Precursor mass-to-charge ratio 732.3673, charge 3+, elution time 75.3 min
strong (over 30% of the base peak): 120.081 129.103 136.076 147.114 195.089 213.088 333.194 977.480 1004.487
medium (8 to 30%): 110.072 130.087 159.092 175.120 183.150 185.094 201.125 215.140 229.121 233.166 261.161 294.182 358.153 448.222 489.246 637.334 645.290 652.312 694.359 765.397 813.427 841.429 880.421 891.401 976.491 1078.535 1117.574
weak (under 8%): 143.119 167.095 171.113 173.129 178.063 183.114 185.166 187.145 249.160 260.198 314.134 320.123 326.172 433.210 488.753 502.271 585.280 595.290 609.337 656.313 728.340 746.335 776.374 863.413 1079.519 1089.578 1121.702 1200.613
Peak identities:
| m/z | ion |
|---|---|
| 147.114 | y(1) +K |
| 333.194 | y(2) +W |
| 448.222 | y(3) +D |
| 595.290 | y(4) +F |
| 652.312 | y(5) +G |
| 765.397 | y(6) +I |
| 880.421 | y(7) +D |
| 977.480 | y(8) +P |
| 489.246 | y(8) 2+ |
| 1078.535 | y(9) +T |
| 229.121 | b(2) +ID |
| 637.334 | b(6) |
| 694.359 | b(7) +G |
| 841.429 | b(8) +F |
| 1004.487 | b(9) +Y |
| 1117.574 | b(10) +I |
| 129.103 | y(1)-H2O |
| 130.087 | y(1)-NH3 |
| 1200.613 | b(11)-H2O |
| 201.125 | a(2) |
| 609.337 | a(6) |
| 813.427 | a(8) |
| 976.491 | a(9) |
| 1089.578 | a(10) |
| 143.119 | int(IG-CO) |
| 167.095 | int(HG-CO) |
| 171.113 | int(IG) |
| 185.094 | int(PD-CO) |
| 187.145 | int(IT-CO) |
| 195.089 | int(HG) |
| 213.088 | int(PD) |
| 215.140 | int(IT) |
| 326.172 | int(PDI) |
| 433.210 | int(DIGF) |
| 645.290 | int(PDIGFD) |
| 110.072 | imm(H) |
| 120.081 | imm(F) |
| 136.076 | imm(Y) |
| 159.092 | imm(W) |
First choice: IDLSAHGFYITPDIGFDWK (0.99)
Modified residues: none
Molecular formula: C105H147N23O29
Measured neutral mass: 2194.080 Da
Order not fixed by the main ion series: I1-D2, L3-H6

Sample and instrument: Protease for the digest: trypsin. The technique used to fragment the peptides was HCD.